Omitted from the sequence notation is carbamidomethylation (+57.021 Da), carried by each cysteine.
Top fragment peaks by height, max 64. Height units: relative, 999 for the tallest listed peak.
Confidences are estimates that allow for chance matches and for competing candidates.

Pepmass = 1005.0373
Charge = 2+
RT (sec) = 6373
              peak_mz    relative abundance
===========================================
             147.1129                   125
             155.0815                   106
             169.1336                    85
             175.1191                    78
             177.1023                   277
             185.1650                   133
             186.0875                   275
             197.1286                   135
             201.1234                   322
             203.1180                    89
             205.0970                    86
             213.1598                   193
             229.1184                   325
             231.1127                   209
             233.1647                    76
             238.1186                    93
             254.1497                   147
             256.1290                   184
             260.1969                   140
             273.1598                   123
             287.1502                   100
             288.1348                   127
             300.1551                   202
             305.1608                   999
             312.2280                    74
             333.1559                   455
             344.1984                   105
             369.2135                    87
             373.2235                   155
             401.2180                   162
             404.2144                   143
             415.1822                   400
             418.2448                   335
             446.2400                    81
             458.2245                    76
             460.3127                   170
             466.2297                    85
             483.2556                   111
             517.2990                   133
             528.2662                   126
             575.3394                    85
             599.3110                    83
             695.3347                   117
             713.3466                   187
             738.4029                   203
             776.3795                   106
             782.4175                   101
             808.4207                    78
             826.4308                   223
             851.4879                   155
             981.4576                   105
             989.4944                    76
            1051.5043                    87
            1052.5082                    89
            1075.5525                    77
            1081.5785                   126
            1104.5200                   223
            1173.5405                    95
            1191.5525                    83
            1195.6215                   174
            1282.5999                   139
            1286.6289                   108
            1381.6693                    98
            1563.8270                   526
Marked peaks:
| m/z | ion |
|---|---|
| 147.1129 | y1 |
| 260.1969 | y2 |
| 460.3127 | y4 |
| 575.3394 | y5 |
| 738.4029 | y6 |
| 851.4879 | y7 |
| 1081.5785 | y9 |
| 1195.6215 | y10 |
| 1563.8270 | y14 |
| 782.4175 | y14(2+) |
| 186.0875 | b3 |
| 333.1559 | b4 |
| 446.2400 | b5 |
| 305.1608 | a4 |
| 418.2448 | a5 |
| 238.1186 | int(PGT-H2O) |
| 256.1290 | int(PGT) |
| 369.2135 | int(IPGT) |
| 458.2245 | int(LNTE) |
| 483.2556 | int(PGTLN) |
ID: GAGFIPGTLNTEIYDSIIK, high
PTMs: none
Formula: C92H145N21O29
Intensity explained: 42%
Cleavages seen: 11 of 18
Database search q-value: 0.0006
Protein: Cysteine synthase (cysK, P63870)
Protein positions: 226-244
Observed mass: 2008.060 Da
Termini: one end was not made by the enzyme
Order taken from the database: G1-G3, P6-L9, T11-E12, S16-I17

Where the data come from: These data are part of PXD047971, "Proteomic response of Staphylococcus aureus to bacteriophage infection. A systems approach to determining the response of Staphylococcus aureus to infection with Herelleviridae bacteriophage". The sample comes from Staphylococcus aureus. The sample: strain: SA191REV (sequence type 239); material: cells; medium: LB. The digest was prepared with trypsin. The instrument used was Q Exactive HF.